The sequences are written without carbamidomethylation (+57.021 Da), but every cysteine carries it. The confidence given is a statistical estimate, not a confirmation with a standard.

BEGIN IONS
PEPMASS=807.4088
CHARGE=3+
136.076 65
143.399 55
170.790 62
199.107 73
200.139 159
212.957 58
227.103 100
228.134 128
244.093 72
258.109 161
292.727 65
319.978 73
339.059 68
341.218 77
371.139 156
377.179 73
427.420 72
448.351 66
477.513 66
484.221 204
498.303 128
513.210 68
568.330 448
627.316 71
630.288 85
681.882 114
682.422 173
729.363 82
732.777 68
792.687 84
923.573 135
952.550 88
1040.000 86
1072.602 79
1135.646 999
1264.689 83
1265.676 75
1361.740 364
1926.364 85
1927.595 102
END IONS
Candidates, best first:
* EQMIQVQDSPEPDQLLATLEK[Label:13C(6)15N(2)] - probable
PTMs: a heavy SILAC label on K21
Molecular formula: C97[13C]6H170N24[15N]2O38S
Calculated mass: 2419.2032 Da
From protein: Serine/threonine-protein phosphatase 6 regulatory subunit 1 (PPP6R1, Q9UPN7)
Residues: 224-244
Order not shown by the fragments: E1-Q2, M3-Q5, Q7-S9, P12-D13, Q14-L15, L16-A17, T18-K21
Fragment matches: int(PE-CO) = 199.107; int(QV-CO) = 200.139; int(PE) = 227.103; int(QV) = 228.134; int(QD) = 244.093; b2 = 258.109; int(IQV) = 341.218; b3-H2O = 371.139; b4-H2O = 484.221; y4 = 498.303; y10++ = 568.330; b5 = 630.288; y6 = 682.422; b6 = 729.363; y8 = 923.573; y10 = 1135.646; y11 = 1264.689; y12 = 1361.740

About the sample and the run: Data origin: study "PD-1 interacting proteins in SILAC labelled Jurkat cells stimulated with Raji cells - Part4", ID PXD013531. Source species: Homo sapiens. The study identifies proteins that interact with PD-1 in Jurkat T cells expressing Twin-Strep-tagged PD-1 after contact with SILAC heavy-labelled Raji B cells, expressing or lacking PD-L1, that present the superantigen SEE. Cells were analysed before stimulation and after 2 min of stimulation, in three independent replicates. Jurkat-PD-1-OST cells mixed with SILAC heavy (Lys8/Arg10) Raji cells plus SEE, lysed in n-dodecyl-β-maltoside, Strep-Tactin affinity purification, trypsin digestion; Orbitrap Fusion Lumos HCD data-dependent acquisition. Conditions of this sample: strain: Jurkat T cells with heavy-labelled Raji B cells; material: PD-1-OST affinity-purified complexes from cell lysate; extract: Strep-Tactin affinity purification. The proteins had been digested by trypsin. Analysis was carried out on Orbitrap Fusion Lumos. Fragments with a clear isotope pattern were recalculated as singly charged ions.